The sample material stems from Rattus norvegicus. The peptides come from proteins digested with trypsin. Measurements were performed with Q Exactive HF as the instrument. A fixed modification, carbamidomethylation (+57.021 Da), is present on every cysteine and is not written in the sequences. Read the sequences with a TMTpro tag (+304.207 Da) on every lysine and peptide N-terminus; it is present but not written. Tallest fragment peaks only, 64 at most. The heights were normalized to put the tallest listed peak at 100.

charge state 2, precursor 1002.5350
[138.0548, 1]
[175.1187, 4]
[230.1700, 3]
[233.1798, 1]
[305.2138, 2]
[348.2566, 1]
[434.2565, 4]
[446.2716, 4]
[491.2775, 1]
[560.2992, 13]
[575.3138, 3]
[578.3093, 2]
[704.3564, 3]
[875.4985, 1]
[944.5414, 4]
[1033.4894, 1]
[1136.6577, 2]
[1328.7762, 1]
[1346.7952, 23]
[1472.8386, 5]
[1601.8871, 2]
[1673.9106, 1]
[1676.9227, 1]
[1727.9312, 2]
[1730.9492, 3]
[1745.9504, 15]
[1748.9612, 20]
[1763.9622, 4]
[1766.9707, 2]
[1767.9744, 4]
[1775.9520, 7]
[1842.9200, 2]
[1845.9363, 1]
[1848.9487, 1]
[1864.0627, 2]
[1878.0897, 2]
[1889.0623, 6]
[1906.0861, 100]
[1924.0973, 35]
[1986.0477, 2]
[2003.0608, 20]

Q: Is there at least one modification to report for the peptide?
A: Yes, it carries phosphorylation on S3.

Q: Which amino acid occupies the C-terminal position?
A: That is arginine (R).

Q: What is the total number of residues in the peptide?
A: 12 residues long.

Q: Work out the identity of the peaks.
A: 1346.7952 y9, 560.2992 b3-H3PO4, 1472.8386 y11-H3PO4, 175.1187 y1, 434.2565 b1, 446.2716 y4, 704.3564 y6, 575.3138 y5, 1136.6577 y7, 305.2138 cleaved tag, 1328.7762 y9-H2O, 491.2775 b2

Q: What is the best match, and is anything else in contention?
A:
1. EGS[+79.9663]PLKEESLAR: 99%

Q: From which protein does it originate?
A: Ermin (Ermn, Q5RJL0), residues 210 to 221.

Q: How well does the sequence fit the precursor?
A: Theoretical m/z = 1002.5366, thus error = -1.6 ppm.